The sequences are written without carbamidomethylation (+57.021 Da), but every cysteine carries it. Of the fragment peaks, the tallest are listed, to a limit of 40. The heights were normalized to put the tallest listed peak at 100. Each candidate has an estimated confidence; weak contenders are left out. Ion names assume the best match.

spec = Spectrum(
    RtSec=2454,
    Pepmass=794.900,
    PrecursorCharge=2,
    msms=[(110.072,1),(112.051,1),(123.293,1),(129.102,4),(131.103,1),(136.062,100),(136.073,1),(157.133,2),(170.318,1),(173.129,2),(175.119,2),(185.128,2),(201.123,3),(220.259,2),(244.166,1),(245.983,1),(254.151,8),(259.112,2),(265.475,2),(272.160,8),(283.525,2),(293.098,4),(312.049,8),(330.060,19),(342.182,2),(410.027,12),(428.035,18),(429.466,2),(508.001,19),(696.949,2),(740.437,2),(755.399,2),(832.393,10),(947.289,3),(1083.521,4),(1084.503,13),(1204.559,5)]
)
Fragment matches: {"175.119": "y1 +R", "832.393": "y7", "1204.559": "y11", "185.128": "b2 +IA", "272.160": "b3 +S", "254.151": "b3-H2O", "157.133": "a2", "244.166": "a3"}
ID: IASLADSVSNAQEQR
Assignment confidence: strong
PTMs: none
Monoisotopic mass: 1587.7853 Da
Bond coverage: 5 of 14
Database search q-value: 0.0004
Neutral mass: 1587.785 Da

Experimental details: Runs appear to be phosphoproteomic analyses (HAMMOC phosphopeptide enrichment) of Klebsiella pneumoniae and a magA-related sample. enzyme=trypsin.